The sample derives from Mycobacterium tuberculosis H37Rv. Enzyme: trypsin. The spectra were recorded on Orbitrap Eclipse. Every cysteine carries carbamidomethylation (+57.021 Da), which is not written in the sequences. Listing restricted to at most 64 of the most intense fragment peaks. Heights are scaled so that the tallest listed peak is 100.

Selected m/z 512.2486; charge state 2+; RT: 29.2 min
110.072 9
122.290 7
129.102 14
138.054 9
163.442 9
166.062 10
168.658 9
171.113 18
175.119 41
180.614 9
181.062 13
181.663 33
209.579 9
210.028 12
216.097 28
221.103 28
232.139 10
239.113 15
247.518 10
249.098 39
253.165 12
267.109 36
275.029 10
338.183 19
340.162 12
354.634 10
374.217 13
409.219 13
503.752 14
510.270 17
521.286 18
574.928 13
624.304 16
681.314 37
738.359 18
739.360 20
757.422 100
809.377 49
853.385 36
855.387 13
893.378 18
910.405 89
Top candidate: LGDNNTAYR (secure)
PTMs: none | Elemental formula: C42H66N14O16 | Precursor mass error: +4.4 ppm | Bonds covered: 8 of 8 | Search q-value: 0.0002 | Source protein: Probable conserved lipoprotein LppY (lppY, O53246) | Species: Mycobacterium tuberculosis | Order not fixed by the main ion series: none
What each peak is:
mz,ion
175.119,y1
338.183,y2
409.219,y3
510.270,y4
624.304,y5
738.359,y6
853.385,y7
910.405,y8
171.113,b2
893.378,y8-NH3
Probable co-eluting peptide: SQQCFAAGR [z=2] - b2 216.097, y2 232.139, y4 374.217, y5 521.286, y6 681.314, y7 809.377